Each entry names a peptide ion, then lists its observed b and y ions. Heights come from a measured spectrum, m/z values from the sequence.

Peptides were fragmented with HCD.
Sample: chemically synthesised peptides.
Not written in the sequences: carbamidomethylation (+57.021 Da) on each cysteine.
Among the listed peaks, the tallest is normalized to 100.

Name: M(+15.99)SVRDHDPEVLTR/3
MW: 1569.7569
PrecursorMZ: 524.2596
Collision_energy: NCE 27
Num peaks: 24
175.119 3 y1
235.075 1 b2
276.167 2 y2
357.711 59 y6²⁺
371.669 9 b6²⁺
389.251 8 y3
415.224 5 y7²⁺
429.182 100 b7²⁺
477.709 3 b8²⁺
483.754 3 y8²⁺
488.319 16 y4
541.267 1 y9²⁺
542.230 10 b9²⁺
591.764 5 b10²⁺
605.271 3 b5
617.362 9 y5
619.318 2 y10²⁺
648.306 2 b11²⁺
668.852 4 y11²⁺
712.368 4 y12²⁺
714.414 73 y6
742.330 5 b6
829.441 6 y7
857.357 24 b7

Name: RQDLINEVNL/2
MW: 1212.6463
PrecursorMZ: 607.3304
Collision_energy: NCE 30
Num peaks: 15
132.102 5 y1
246.145 47 y2
313.685 4 b5²⁺
345.213 5 y3
370.706 5 b6²⁺
400.194 6 b3
435.227 30 b7²⁺
484.762 3 b8²⁺
513.278 21 b4
541.783 2 b9²⁺
626.362 49 b5
740.405 33 b6
869.448 100 b7
968.516 68 b8
1082.559 12 b9

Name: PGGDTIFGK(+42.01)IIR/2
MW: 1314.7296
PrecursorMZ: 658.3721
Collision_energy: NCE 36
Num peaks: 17
155.081 19 b2
175.119 15 y1
212.103 15 b3
288.203 5 y2
327.130 43 b4
401.287 5 y3
428.178 10 b5
541.262 4 b6
571.393 5 y4
628.414 43 y5
688.330 1 b7
775.482 100 y6
888.567 36 y7
989.614 40 y8
1104.641 10 y9
1161.663 26 y10
1218.684 66 y11

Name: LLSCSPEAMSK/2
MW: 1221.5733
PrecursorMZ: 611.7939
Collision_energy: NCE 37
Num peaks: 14
147.113 14 y1
227.175 48 b2
234.145 28 y2
314.207 4 b3
331.663 7 y6²⁺
365.185 29 y3
436.222 44 y4
455.194 4 y8²⁺
565.265 11 y5
662.318 100 y6
749.350 57 y7
909.380 21 y8
996.412 92 y9
1109.497 11 y10

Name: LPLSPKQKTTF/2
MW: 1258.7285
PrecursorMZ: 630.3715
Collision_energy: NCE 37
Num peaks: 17
166.086 37 y1
211.144 100 b2
267.134 30 y2
324.228 12 b3
411.260 15 b4
425.245 15 y7²⁺
468.761 16 y8²⁺
496.277 20 y4
525.303 5 y9²⁺
573.830 29 y10²⁺
624.335 14 y5
636.408 3 b6
752.430 15 y6
849.483 55 y7
936.515 35 y8
1049.599 14 y9
1146.652 8 y10

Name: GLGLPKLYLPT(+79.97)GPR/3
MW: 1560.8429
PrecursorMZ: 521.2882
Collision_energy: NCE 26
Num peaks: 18
171.113 28 b2
175.119 7 y1
228.134 44 b3
304.134 100 y5²⁺
329.193 14 y3
341.218 10 b4
360.676 6 y6²⁺
421.760 7 b8²⁺
607.260 70 y5
611.323 100 y10²⁺
667.865 6 y11²⁺
679.450 11 b7
696.376 84 y12²⁺
720.344 12 y6
842.513 76 b8
883.407 7 y7
955.598 30 b9
996.491 16 y8

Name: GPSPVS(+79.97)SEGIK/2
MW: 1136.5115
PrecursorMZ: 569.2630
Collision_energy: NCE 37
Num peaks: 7
147.113 42 y1
155.081 100 b2
242.114 56 b3
317.218 14 y3
446.261 19 y4
448.710 48 y8²⁺
896.412 43 y8

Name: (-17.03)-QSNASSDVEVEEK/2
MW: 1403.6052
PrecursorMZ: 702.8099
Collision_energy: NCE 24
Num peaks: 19
147.113 12 y1
199.071 50 b2
276.155 18 y2
313.114 98 b3
384.151 93 b4
405.198 38 y3
471.183 38 b5
504.266 20 y4
603.778 4 y11²⁺
633.309 43 y5
673.242 13 b7
732.377 19 y6
772.311 13 b8
847.404 37 y7
901.353 10 b9
934.436 83 y8
1000.422 5 b10
1021.468 100 y9
1092.505 7 y10

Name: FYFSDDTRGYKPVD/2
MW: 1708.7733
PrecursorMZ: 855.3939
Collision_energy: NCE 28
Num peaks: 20
233.113 5 y2
311.139 42 b2
330.166 100 y3
458.207 5 b3
458.261 14 y4
468.251 3 y8²⁺
525.764 3 y9²⁺
626.794 5 y11²⁺
690.815 3 b11²⁺
700.328 33 y12²⁺
739.341 22 b12²⁺
781.860 15 y13²⁺
788.875 23 b13²⁺
935.495 14 y8
1050.521 9 y9
1089.464 5 b9
1165.548 6 y10
1252.580 30 y11
1380.622 77 b11
1399.649 22 y12

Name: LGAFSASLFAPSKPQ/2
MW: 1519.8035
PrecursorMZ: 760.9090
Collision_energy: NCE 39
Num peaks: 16
147.076 10 y1
171.113 88 b2
242.150 56 b3
244.129 100 y2
372.224 29 y3
389.218 4 b4
459.256 6 y4
476.250 2 b5
547.287 2 b6
556.309 65 y5
627.346 19 y6
774.414 6 y7
887.499 2 y8
974.531 4 y9
1045.568 2 y10
1132.600 4 y11

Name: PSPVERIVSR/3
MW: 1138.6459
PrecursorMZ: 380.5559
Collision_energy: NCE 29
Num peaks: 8
175.119 5 y1
185.092 9 b2
315.706 5 y5²⁺
381.213 3 b4
429.761 11 y7²⁺
474.303 2 y4
478.288 100 y8²⁺
521.804 65 y9²⁺

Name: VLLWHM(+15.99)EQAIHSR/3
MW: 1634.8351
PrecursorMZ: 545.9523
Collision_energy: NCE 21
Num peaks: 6
213.160 29 b2
399.210 7 y3
562.767 21 y9²⁺
655.807 36 y10²⁺
712.349 100 y11²⁺
768.891 14 y12²⁺

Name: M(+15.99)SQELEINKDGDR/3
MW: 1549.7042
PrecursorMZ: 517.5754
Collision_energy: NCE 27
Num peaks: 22
175.119 19 y1
235.075 29 b2
295.648 8 y5²⁺
347.167 23 y3
352.670 25 y6²⁺
363.133 12 b3
409.212 42 y7²⁺
462.194 40 y4
473.733 54 y8²⁺
492.176 8 b4
530.275 81 y9²⁺
590.289 17 y5
594.796 100 y10²⁺
605.260 4 b5
658.826 81 y11²⁺
688.804 2 b12²⁺
702.342 98 y12²⁺
704.332 27 y6
734.303 8 b6
817.416 12 y7
946.459 8 y8
1059.543 6 y9

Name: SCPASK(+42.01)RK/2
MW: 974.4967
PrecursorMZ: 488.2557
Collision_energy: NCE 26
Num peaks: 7
147.113 3 y1
248.070 43 b2
364.724 91 y6²⁺
444.740 8 y7²⁺
560.352 5 y4
631.389 4 y5
728.441 100 y6